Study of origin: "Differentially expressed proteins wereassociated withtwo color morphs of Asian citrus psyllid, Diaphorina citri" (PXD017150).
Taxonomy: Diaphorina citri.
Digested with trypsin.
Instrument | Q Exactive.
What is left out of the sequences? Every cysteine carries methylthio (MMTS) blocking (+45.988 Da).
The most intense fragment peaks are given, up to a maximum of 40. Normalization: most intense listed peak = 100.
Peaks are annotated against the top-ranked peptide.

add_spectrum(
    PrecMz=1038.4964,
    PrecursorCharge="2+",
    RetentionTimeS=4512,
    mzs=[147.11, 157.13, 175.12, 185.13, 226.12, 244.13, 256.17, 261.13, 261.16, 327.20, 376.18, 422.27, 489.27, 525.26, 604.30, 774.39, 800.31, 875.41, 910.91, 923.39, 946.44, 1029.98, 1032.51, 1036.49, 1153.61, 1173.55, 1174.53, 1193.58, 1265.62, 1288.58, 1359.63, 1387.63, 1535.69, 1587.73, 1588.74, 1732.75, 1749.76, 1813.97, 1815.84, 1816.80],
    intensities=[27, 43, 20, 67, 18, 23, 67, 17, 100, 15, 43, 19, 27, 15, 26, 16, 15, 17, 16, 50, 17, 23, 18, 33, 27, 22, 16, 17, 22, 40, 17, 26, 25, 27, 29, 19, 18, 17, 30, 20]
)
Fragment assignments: y1 +K 147.11, y2 +N 261.16, y3 +D 376.18, y4 +I 489.27, y5 +D 604.30, y7 +GL 774.39, y8 +C 923.39, y9 +L 1036.49, y10 +H 1173.55, y11 +D 1288.58, y12 +V 1387.63, y15 +NTF 1749.76, y15^2 875.41, y16^2 +A 910.91, y17^2 +A 946.44, b2 +AL 185.13, b3 +A 256.17, b4 +A 327.20, b11 1153.61, b13 +CG 1359.63, b15 +LD 1587.73, b17 +ID 1815.84, y2-NH3 244.13, y15-NH3 1732.75, b6-NH3 525.26, a2 157.13, prec-NH3^2 1029.98, b15 M+1 1588.74
Top candidate: ALAANTFVDHLCGLDIDNK (confidence 99%)
PTMs: only the fixed ones
Molecular formula: C89H142N24O29S2
Bond coverage: 15 of 18
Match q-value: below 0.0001
Observed mass: 2074.978 Da
Order taken from the database: A1-L2, N5-F7